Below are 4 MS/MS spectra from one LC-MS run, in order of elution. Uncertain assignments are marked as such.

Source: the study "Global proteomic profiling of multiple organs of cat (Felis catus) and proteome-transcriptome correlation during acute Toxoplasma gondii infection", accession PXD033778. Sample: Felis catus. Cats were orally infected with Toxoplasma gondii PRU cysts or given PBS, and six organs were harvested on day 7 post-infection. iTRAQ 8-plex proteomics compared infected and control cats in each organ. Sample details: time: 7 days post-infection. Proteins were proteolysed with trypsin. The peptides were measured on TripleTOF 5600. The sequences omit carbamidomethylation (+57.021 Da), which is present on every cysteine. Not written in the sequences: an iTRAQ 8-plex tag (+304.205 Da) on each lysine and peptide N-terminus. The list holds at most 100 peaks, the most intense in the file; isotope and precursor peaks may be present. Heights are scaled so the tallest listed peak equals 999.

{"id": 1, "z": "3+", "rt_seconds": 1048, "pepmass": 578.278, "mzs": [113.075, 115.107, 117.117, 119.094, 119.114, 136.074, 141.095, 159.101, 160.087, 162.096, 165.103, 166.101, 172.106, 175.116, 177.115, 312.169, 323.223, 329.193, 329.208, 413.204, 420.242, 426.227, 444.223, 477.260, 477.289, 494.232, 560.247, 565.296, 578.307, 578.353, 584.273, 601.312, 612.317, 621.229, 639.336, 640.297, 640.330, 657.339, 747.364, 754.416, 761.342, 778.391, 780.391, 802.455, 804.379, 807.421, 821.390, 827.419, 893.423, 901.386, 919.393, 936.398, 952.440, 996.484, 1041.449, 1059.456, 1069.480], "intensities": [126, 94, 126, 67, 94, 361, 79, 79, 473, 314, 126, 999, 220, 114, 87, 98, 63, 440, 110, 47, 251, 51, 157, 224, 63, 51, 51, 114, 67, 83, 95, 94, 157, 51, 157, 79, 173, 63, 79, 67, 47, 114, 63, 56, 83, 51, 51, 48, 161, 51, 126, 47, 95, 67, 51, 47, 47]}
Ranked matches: unknown

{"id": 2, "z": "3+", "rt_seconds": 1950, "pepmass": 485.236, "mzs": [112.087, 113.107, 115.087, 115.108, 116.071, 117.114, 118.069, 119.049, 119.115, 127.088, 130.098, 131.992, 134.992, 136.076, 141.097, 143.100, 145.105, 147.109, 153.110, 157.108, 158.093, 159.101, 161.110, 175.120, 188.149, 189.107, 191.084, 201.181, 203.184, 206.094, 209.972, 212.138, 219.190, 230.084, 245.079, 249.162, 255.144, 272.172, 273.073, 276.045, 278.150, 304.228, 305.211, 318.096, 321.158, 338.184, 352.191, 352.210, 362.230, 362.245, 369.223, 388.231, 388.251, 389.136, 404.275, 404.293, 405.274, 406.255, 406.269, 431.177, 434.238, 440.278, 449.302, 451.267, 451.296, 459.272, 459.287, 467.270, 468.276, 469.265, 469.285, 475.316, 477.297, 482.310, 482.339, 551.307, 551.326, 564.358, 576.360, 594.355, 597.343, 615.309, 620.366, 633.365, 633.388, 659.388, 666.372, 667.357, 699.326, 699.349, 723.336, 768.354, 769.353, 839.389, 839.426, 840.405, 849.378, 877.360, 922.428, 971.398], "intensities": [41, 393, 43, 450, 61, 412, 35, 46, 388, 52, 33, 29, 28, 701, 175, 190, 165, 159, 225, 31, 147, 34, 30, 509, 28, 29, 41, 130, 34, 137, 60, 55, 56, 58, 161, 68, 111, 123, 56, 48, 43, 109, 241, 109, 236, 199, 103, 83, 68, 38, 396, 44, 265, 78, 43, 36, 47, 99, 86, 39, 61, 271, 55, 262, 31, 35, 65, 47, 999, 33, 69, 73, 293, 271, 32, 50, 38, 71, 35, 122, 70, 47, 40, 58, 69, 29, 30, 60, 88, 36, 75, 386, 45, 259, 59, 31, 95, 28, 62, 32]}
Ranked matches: no peptide assigned

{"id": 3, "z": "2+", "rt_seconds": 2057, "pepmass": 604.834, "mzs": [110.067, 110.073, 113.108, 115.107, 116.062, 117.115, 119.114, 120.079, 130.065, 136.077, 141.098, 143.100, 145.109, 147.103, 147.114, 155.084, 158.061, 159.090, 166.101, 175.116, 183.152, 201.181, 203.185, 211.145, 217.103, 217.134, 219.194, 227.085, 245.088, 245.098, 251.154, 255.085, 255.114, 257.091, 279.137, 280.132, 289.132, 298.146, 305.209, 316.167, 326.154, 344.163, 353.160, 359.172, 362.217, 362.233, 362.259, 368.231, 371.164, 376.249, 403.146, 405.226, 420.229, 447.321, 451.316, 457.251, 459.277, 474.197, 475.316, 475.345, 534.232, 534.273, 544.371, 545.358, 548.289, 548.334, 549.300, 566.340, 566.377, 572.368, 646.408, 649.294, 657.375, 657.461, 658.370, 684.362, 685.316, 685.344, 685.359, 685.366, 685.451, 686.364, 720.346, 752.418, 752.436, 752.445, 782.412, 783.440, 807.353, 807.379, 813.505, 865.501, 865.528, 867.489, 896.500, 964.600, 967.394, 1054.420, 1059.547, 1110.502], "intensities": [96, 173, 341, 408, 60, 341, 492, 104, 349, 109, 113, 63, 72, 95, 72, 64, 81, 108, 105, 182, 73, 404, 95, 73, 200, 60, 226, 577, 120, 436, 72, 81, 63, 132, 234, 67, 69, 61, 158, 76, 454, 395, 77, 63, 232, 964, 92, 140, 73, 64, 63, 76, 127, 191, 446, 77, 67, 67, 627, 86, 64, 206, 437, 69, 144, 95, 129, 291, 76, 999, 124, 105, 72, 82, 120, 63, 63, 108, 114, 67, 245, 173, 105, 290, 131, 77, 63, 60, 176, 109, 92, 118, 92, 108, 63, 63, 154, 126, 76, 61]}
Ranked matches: no peptide assigned

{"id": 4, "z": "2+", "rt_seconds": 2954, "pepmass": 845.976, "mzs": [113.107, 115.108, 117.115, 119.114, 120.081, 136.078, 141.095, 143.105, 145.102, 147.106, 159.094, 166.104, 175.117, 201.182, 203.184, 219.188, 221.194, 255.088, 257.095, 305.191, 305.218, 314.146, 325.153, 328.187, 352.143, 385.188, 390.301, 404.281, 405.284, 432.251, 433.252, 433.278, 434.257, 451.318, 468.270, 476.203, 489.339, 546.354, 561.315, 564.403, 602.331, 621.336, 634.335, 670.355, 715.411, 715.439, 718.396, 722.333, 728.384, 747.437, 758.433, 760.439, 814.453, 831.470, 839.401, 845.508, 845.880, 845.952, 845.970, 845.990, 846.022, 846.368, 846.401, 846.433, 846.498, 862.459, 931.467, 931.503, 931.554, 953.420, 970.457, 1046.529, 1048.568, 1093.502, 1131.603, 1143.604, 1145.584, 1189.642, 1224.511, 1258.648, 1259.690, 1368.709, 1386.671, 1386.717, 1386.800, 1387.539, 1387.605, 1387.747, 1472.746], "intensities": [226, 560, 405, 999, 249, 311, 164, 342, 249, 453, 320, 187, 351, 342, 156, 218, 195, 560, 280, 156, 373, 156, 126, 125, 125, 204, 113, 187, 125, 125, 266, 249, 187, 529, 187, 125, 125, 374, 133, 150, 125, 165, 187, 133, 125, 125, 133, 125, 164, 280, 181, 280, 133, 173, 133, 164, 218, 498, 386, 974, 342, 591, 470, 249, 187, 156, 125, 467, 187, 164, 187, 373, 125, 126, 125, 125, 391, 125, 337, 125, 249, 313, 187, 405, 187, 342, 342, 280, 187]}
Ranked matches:
* QLVDAWIELGSR (prob. 75%)
Annotation: reporter ion at 113.107, reporter ion at 115.108, reporter ion at 117.115, reporter ion at 119.114, immonium W at 159.094, y1 at 175.117, int LVD at 328.187, y4 at 432.251, b1 at 433.278, b2 at 546.354, y11-NH3 2+ at 621.336, b4 at 760.439, b5-NH3 at 814.453, b5 at 831.470, precursor 2+ at 845.970, y8 at 931.503, y9 at 1046.529, y10 at 1145.584, b8 at 1259.690